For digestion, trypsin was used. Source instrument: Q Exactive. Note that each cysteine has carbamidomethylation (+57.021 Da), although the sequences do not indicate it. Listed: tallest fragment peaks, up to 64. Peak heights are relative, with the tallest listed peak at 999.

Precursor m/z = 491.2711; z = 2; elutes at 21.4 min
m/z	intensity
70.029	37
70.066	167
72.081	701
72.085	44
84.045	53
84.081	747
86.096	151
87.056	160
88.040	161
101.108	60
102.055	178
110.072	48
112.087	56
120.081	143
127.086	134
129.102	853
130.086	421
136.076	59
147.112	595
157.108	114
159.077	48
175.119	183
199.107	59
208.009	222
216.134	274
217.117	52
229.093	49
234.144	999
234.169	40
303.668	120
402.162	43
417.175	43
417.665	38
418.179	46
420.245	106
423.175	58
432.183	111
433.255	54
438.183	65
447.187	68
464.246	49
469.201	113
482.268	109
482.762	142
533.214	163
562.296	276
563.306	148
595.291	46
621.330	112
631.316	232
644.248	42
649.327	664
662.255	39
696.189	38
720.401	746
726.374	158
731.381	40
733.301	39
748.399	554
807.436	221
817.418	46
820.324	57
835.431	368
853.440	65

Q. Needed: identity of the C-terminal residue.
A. Lysine, i.e. K.

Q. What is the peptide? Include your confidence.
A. RIYESVSK
Probability: 0.99
Also possible: nothing close

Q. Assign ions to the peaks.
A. {"147.112": "y1", "234.144": "y2", "420.245": "y4", "433.255": "b3", "562.296": "b4", "649.327": "b5", "748.399": "b6", "835.431": "b7", "129.102": "y1-H2O", "130.086": "y1-NH3", "216.134": "y2-H2O", "217.117": "y2-NH3", "631.316": "b5-H2O", "817.418": "b7-H2O", "621.330": "a5", "720.401": "a6", "807.436": "a7", "482.268": "precursor-H2O²⁺", "482.762": "precursor-NH3²⁺", "72.081": "immonium V", "84.045": "immonium E-H2O", "84.081": "immonium K-NH3", "86.096": "immonium L/I", "101.108": "immonium K", "102.055": "immonium E", "112.087": "immonium R-NH3", "136.076": "immonium Y"}

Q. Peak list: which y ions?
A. y1, y2 and y4.

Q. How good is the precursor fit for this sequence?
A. m/z calculated: 491.2718. Resulting error: -1.5 ppm.

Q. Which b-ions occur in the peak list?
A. b3, b4, b5, b6 and b7.

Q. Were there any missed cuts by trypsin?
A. 1 left uncut: after R1.